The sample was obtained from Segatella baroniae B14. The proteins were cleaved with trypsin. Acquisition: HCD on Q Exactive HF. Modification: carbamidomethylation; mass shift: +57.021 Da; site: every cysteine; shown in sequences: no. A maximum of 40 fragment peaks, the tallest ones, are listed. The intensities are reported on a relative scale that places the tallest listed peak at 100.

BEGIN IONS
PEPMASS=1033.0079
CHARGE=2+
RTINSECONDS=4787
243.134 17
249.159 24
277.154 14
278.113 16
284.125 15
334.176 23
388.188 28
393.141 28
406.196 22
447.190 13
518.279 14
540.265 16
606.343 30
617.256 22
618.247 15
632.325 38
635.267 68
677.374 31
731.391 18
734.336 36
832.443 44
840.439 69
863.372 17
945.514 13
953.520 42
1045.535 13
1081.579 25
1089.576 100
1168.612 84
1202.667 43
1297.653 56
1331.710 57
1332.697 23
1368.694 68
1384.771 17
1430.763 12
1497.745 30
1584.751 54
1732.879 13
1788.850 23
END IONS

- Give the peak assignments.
  a2 249.159
b2 277.154
b3 334.176
y5 606.343
y6 677.374
y7 840.439
y8 953.520
y9 1081.579
y10 1168.612
y11 1297.653
y12 1368.694
y13 1497.745
y14 1584.751
y16 1788.850

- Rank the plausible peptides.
  LYGFSEAESQIYAGNIFR
Match confidence: confident, 99%

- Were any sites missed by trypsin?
  Zero.

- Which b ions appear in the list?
  b2 and b3.

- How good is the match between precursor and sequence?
  Using the theoretical m/z of 1033.0049, one obtains an error of +2.9 ppm.